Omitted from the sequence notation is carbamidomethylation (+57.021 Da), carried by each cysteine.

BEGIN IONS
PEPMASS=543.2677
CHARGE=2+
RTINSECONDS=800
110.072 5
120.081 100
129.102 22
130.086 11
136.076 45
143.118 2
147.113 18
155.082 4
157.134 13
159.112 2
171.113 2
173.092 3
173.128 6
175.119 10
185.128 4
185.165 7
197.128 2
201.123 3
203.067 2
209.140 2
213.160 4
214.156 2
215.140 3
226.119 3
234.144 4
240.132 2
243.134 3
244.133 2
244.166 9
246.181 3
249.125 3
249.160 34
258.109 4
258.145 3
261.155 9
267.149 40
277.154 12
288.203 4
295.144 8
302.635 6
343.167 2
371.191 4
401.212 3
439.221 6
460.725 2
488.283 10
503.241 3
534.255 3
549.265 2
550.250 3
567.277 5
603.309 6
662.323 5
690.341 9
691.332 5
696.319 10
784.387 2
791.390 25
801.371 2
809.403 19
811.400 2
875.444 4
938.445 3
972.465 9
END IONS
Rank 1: FFTSDGGLNK
ID confidence: 0.99
Modified residues: none
Elemental formula: C49H72N12O16
Calculated mass: 1084.5189 Da
Share of listed intensity explained: 48%
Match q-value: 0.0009
Organism: Brachypodium distachyon
Order not fixed by the main ion series: G6-L8
Fragment ions:
120.081	F immonium
129.102	y1-H2O
130.086	y1-NH3
143.118	internal-GL-CO
147.113	y1
171.113	internal-GL
203.067	internal-SD
249.125	internal-FT
261.155	y2
267.149	a2
295.144	b2
460.725	y9-H2O++
488.283	y5
603.309	y6
690.341	y7
791.390	y8

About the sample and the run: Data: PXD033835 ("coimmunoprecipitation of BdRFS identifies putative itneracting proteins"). The sample analysed here came from Brachypodium distachyon. Conditions of this sample: material: leaf; health: healthy; extract: co-immunoprecipitation eluate, in-gel trypsin digest. The peptides come from proteins digested with trypsin. The fragmentation method was HCD, and the measurements were made on Q Exactive HF.